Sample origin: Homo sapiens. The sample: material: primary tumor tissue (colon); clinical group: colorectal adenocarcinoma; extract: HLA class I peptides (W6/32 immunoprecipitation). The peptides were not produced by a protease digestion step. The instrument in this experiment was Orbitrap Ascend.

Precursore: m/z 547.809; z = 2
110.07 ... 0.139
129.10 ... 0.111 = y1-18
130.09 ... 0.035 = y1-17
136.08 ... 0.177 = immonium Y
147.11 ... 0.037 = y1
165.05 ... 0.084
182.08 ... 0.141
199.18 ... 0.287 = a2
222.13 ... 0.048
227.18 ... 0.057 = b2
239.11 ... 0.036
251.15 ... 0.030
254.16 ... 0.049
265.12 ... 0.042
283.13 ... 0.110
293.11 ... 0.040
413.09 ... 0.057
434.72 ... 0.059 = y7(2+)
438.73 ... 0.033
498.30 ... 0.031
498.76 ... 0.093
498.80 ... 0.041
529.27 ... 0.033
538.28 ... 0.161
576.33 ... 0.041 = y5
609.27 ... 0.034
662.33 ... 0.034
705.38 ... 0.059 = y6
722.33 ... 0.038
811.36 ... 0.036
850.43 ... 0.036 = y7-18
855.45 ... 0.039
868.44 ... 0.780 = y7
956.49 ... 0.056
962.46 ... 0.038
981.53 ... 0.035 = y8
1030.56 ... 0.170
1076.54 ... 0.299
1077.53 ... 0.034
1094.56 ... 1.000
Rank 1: LIYETEAKK
Match confidence: near certain, 99%
Bonds covered: 5 of 8
Protein match: RNA-binding protein 25 (RBM25, P49756)
Protein positions: 830-838
Organism: Homo sapiens
Observed mass: 1093.603 Da
Stretches of unproven order: T5-K8